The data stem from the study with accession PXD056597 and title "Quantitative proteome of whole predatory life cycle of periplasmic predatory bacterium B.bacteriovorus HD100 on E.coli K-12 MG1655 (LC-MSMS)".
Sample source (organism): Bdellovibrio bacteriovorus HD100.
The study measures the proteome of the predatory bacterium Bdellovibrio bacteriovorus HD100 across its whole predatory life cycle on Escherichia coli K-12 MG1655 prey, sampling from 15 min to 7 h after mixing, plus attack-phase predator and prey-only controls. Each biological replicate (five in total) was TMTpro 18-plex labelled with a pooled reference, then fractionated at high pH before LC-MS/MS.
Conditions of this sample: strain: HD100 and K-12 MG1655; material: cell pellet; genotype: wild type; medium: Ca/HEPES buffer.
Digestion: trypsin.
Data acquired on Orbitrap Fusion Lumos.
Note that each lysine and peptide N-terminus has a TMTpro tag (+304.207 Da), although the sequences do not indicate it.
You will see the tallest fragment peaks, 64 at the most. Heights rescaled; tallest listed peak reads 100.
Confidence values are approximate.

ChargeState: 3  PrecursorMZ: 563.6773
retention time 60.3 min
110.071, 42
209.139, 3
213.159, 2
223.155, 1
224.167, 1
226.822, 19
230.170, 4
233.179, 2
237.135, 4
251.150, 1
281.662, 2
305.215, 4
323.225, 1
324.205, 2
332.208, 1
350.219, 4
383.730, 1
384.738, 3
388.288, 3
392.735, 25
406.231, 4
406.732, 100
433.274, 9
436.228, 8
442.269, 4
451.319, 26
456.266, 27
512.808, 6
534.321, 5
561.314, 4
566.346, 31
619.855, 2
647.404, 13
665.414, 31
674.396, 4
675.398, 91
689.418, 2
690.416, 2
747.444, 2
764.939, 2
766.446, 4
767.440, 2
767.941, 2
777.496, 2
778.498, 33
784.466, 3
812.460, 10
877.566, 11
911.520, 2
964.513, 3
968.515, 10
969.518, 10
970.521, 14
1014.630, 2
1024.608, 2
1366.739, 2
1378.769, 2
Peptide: QEIHVLVDK [possible] / QEIHVIVDK [unlikely]
The I/L forms fit the peaks equally well.
Interpreted peaks (first sequence):
110.071, 42 = H immonium
209.139, 3 = HV-CO internal
213.159, 2 = VL internal
223.155, 1 = IH-CO internal
224.167, 1 = ?
226.822, 19 = ?
230.170, 4 = ?
233.179, 2 = ?
237.135, 4 = HV internal
251.150, 1 = IH internal
281.662, 2 = ?
305.215, 4 = intact tag
323.225, 1 = ?
324.205, 2 = y3-H2O++
332.208, 1 = ?
350.219, 4 = IHV internal
383.730, 1 = ?
384.738, 3 = ?
388.288, 3 = ?
392.735, 25 = ?
406.231, 4 = ?
406.732, 100 = b4++
433.274, 9 = b1
436.228, 8 = ?
442.269, 4 = ?
451.319, 26 = y1
456.266, 27 = b5++
512.808, 6 = b6++
534.321, 5 = a2
561.314, 4 = ?
566.346, 31 = y2
619.855, 2 = b8++
647.404, 13 = a3
665.414, 31 = y3
674.396, 4 = ?
675.398, 91 = b3
689.418, 2 = ?
690.416, 2 = ?
747.444, 2 = ?
764.939, 2 = ?
766.446, 4 = ?
767.440, 2 = ?
767.941, 2 = ?
777.496, 2 = ?
778.498, 33 = y4
784.466, 3 = a4
812.460, 10 = b4
877.566, 11 = y5
911.520, 2 = b5
964.513, 3 = ?
968.515, 10 = ?
969.518, 10 = ?
970.521, 14 = ?
1014.630, 2 = y6
1024.608, 2 = b6
1366.739, 2 = ?
1378.769, 2 = ?